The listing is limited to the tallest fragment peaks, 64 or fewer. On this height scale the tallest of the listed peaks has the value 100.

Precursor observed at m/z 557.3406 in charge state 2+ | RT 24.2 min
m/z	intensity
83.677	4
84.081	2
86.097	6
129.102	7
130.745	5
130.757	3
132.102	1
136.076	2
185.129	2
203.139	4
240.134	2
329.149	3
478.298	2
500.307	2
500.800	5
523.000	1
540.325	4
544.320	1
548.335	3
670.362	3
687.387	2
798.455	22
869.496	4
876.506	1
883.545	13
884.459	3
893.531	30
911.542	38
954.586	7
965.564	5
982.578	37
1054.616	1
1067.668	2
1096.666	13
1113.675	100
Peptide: RQQKEKIAL
ID confidence: 0.95
Close rivals: none in contention
Mods: none | Calculated monoisotopic mass: 1112.6666 Da | Precursor mass error: +0.0 ppm | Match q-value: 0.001 | Neutral mass: 1112.667 Da
Annotated peaks:
m/z 1113.675: p
m/z 911.542: b7
m/z 982.578: b8
m/z 893.531: b7-H2O
m/z 798.455: b6
m/z 883.545: a7
m/z 954.586: a8
m/z 86.097: imm. L/I
m/z 203.139: y2
m/z 548.335: p-H2O^2+
m/z 670.362: b5
m/z 185.129: y2-H2O
m/z 84.081: imm. K-NH3
m/z 132.102: y1

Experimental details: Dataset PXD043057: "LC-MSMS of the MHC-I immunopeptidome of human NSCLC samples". The sample analysed here came from Homo sapiens. Experimental condition: material: lung tumor tissue; clinical group: non-small cell lung carcinoma; extract: MHC class I immunoprecipitation (W6/32), eluted peptides. Protease treatment was omitted before the peptides were measured. Instrument for these spectra: orbitrap.